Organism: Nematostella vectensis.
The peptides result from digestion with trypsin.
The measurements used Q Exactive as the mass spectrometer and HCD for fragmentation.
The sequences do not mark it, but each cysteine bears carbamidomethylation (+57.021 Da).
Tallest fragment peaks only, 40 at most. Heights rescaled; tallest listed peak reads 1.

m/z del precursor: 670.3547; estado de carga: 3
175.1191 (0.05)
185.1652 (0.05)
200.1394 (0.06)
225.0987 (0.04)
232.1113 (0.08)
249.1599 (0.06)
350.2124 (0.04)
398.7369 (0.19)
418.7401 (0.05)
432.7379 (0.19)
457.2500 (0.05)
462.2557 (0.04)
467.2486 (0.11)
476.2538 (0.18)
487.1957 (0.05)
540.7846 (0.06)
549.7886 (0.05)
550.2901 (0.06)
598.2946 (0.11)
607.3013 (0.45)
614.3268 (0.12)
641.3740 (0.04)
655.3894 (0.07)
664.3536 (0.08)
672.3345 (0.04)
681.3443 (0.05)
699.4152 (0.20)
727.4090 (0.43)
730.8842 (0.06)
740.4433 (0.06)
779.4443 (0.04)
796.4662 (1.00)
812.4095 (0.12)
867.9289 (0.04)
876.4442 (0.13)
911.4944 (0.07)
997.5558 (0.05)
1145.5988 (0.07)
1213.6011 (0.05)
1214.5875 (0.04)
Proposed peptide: DRGSVVLHSFDPPITNVR 0.90
Modifications: none
Molecular formula: C88H141N27O27
Calculated mass: 2008.0490 Da
Backbone bonds with an ion: 8 of 17
Stretches of unproven order: D1-V6, P13-V17
Ion assignments: {"175.12": "y1", "699.42": "y6", "350.21": "y6++", "796.47": "y7", "398.74": "y7++", "911.49": "y8", "1145.60": "y10", "614.33": "b6", "727.41": "b7", "432.74": "b8++", "476.25": "b9++", "549.79": "b10++", "1213.60": "b11", "607.30": "b11++", "779.44": "y7-NH3", "467.25": "b9-H2O++", "540.78": "b10-H2O++", "598.29": "b11-H2O++", "664.35": "parent-H2O+++", "225.10": "int(HS)", "487.20": "int(HSFD)", "550.29": "b10++ iso1"}